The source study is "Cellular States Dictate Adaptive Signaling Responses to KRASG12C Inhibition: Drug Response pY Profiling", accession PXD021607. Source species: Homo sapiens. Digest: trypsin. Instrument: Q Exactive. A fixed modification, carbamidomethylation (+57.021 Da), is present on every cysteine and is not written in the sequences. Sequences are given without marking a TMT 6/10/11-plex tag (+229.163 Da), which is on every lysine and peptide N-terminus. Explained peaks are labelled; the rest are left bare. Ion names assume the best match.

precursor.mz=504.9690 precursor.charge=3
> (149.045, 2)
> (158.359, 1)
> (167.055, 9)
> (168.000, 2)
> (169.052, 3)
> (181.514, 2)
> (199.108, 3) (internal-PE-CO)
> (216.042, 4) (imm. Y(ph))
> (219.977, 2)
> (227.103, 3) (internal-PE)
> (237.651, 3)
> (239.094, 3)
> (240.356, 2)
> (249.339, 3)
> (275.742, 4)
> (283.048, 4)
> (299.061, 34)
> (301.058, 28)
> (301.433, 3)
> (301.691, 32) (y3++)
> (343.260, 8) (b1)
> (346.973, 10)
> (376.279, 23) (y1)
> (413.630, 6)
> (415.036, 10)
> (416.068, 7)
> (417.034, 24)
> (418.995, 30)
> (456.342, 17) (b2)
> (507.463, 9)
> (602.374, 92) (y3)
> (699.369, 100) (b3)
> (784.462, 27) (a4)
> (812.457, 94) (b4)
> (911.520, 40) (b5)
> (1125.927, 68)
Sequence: LIY[+79.9663]LVPEK, high, 98%
Modified residues: phosphorylation on Y3
Explained intensity: 62%
Bond coverage: 6 of 7
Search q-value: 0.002
From protein: Intersectin-2 (ITSN2, Q9NZM3)
Residues: 551-558
Organism: Homo sapiens
Order not shown by the fragments: P6-E7